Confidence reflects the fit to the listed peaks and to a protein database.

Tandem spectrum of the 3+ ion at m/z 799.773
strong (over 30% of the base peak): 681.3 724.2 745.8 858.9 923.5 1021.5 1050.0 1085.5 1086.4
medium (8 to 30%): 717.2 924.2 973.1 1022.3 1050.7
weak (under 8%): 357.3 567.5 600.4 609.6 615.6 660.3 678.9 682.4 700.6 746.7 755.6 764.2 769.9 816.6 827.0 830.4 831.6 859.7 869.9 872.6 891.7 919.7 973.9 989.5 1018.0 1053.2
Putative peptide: NLAGPVEIIGN[Deamidated]IM[Oxidation]EISNLLNKK (low, 40%) / NLAGPVEIIGNIM[Oxidation]EISN[Deamidated]LLNKK (very low, 35%) / NLAGPVEIIGNIM[Oxidation]EISNLLN[Deamidated]KK (very low, 15%)
The site of the modification is ambiguous.
Precursor neutral mass: 2396.297 Da
Labelled peaks, taking the likeliest candidate: 615.6 y5; 681.3 b7; 682.4 b7 iso1; 717.2 y12(2+); 724.2 y20(3+); 745.8 y13(2+); 816.6 y7; 858.9 y15(2+); 923.5 y16(2+); 973.1 y17(2+); 1021.5 y18(2+); 1050.0 y19(2+); 1053.2 b20-H2O(2+); 1085.5 y20(2+)

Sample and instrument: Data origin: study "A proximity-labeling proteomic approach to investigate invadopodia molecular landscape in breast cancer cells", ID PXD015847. Taxon: Homo sapiens. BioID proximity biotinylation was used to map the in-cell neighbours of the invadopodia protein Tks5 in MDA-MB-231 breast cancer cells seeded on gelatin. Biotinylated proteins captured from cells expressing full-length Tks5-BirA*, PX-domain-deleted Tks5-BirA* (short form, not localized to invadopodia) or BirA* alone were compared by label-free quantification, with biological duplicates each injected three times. Experimental condition: strain: MDA-MB-231; material: cells; extract: avidin pulldown of biotinylated proteins. Proteolysis was carried out with trypsin. Measured on LTQ Orbitrap Velos. Low-resolution MS/MS; allow 0.5 m/z on fragment masses.